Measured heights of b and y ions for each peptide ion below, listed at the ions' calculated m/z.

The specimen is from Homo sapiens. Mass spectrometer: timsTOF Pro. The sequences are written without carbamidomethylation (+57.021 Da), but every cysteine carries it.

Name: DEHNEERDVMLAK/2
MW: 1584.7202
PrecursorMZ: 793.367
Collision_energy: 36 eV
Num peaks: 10
496.18 336 b4+
625.22 989 b5+
832.47 634 y7+
910.36 768 b7+
961.51 365 y8+
1025.39 86 b8+
1124.46 999 b9+
1204.60 720 y10+
1255.50 759 b10+
1439.62 519 b12+

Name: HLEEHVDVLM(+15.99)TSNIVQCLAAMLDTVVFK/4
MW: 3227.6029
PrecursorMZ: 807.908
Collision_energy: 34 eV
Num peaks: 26
294.18 434 y2+
393.25 999 y3+
430.70 658 b7++
476.76 614 y8++
480.23 551 b8++
492.32 278 y4+
593.37 331 y5+
610.29 643 b10++
646.29 380 b5+
660.82 507 b11++
708.39 210 y6+
748.39 404 y13++
761.35 604 b13++
817.90 473 b14++
821.48 239 y7+
867.43 648 b15++
931.46 604 b16++
952.52 185 y8+
1005.52 322 y18++
1023.55 565 y9+
1094.59 585 y10+
1103.54 448 b19++
1139.05 458 b20++
1207.68 102 y11+
1318.63 541 b23++
1367.71 214 y12+

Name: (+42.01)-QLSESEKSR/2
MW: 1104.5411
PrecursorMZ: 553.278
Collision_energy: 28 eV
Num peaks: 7
284.16 381 b2+
371.19 537 b3+
500.24 741 b4+
519.29 311 y4+
587.27 494 b5+
606.32 572 y5+
822.40 999 y7+

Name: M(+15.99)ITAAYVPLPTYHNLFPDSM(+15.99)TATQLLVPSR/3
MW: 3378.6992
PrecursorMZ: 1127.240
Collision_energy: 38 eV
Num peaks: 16
359.20 596 y3+
362.17 409 b3+
458.27 999 y4+
504.25 457 b5+
571.36 421 y5+
667.31 933 b6+
684.44 367 y6+
766.38 536 b7+
766.39 554 y14++
851.44 777 b15++
913.55 337 y8+
924.97 470 b16++
1085.63 150 y10+
1307.67 415 y23++
1438.74 584 y25++
1511.26 379 b27++

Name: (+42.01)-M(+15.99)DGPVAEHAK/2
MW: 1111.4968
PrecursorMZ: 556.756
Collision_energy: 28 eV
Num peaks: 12
355.21 339 y3+
362.10 279 b3+
484.25 999 y4+
555.29 542 y5+
558.22 165 b5+
629.26 216 b6+
654.36 368 y6+
751.41 394 y7+
758.30 419 b7+
808.43 428 y8+
895.36 288 b8+
923.46 677 y9+

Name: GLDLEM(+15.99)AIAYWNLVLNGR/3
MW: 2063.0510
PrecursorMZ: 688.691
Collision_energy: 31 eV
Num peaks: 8
459.27 856 y4+
486.27 999 y8++
558.34 652 y5+
671.42 340 y6+
785.46 482 y7+
859.42 136 b8+
971.54 197 y8+
1093.52 387 b10+

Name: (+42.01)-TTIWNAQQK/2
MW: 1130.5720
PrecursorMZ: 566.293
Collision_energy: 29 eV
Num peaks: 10
358.20 541 b3+
403.23 999 y3+
474.27 412 y4+
544.28 449 b4+
588.31 770 y5+
658.32 678 b5+
729.36 715 b6+
774.39 651 y6+
857.42 806 b7+
887.47 477 y7+

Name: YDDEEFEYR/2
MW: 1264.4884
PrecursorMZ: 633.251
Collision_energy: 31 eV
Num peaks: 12
279.10 449 b2+
338.18 661 y2+
394.12 954 b3+
467.22 717 y3+
523.17 494 b4+
614.29 434 y4+
652.21 288 b5+
743.34 999 y5+
799.28 429 b6+
872.38 282 y6+
987.41 600 y7+
1102.43 676 y8+